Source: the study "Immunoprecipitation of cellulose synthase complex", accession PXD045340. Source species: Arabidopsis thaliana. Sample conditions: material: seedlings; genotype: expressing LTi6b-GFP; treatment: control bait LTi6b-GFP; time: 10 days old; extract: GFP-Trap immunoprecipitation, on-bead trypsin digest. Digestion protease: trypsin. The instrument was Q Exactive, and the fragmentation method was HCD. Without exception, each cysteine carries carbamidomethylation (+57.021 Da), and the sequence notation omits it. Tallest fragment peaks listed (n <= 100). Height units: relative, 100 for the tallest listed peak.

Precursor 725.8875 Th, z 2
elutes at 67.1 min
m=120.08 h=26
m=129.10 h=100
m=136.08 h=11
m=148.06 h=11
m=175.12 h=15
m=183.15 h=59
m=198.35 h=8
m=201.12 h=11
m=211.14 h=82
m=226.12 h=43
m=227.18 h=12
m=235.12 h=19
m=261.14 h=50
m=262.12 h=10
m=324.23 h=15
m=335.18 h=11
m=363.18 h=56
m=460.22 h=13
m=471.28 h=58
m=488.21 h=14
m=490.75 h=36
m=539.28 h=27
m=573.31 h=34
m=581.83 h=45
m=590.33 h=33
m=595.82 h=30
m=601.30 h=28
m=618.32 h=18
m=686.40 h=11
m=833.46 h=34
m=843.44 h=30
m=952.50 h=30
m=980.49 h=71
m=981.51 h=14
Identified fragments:
imm(F)	120.08
y1	148.06
LP-CO internal	183.15
LP internal	211.14
b2-H2O	226.12
LI internal	227.18
HP internal	235.12
y2	261.14
FN internal	262.12
PLI internal	324.23
PQH internal	363.18
y4	471.28
b4-NH3	488.21
b8++	490.75
b9++	539.28
PQHPL internal	573.31
y5-H2O	590.33
b10++	595.82
b5-NH3	601.30
b5	618.32
PQHPLI internal	686.40
y7	833.46
b7	843.44
a8	952.50
b8	980.49
Peptide: KDFNLPQHPLIE (99%)
Modifications: none
Chemical formula: C67H103N17O19
Calculated monoisotopic mass: 1449.7616 Da
Error: -0.8 ppm
Matched intensity: 79%
Bonds covered: 6 of 11
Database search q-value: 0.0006
From protein: Small ribosomal subunit protein eS10y (RPS10B, Q9FFS8)
Location: 25-36
Observed mass: 1449.760 Da
Order not fixed by the main ion series: K1-L5, P6-Q7